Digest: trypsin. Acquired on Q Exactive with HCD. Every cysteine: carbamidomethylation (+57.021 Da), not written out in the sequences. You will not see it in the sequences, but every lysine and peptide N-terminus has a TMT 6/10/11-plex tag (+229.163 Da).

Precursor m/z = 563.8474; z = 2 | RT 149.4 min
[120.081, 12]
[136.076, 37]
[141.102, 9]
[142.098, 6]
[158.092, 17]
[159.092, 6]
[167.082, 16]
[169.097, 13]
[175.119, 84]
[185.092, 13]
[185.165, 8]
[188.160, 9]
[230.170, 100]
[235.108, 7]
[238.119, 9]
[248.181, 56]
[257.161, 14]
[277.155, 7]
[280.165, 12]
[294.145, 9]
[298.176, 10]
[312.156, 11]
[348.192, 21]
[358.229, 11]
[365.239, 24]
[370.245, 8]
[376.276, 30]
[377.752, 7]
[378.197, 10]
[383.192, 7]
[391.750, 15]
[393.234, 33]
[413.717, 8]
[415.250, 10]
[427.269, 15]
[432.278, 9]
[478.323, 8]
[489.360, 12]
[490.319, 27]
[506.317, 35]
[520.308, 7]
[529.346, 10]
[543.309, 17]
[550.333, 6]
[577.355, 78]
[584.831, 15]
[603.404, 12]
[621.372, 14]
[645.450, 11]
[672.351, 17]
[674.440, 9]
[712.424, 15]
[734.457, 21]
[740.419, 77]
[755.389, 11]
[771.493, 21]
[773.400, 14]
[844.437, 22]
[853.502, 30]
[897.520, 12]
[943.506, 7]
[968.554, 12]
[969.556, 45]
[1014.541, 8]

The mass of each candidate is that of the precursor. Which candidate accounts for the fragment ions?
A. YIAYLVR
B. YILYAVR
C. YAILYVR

Select A (YIAYLVR). b and y ions that find a matching peak: 9 for A, 6 for B and 6 for C.

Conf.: 99%
Peak annotations:
* 136.076 = imm Y
* 158.092 = y1-NH3
* 175.119 = y1
* 230.170 = cleaved tag
* 257.161 = y2-NH3
* 348.192 = internal-IAY
* 365.239 = a1
* 370.245 = y3-NH3
* 393.234 = b1
* 478.323 = a2
* 506.317 = b2
* 550.333 = y4
* 577.355 = b3
* 621.372 = y5
* 712.424 = a4
* 734.457 = y6
* 740.419 = b4
* 853.502 = b5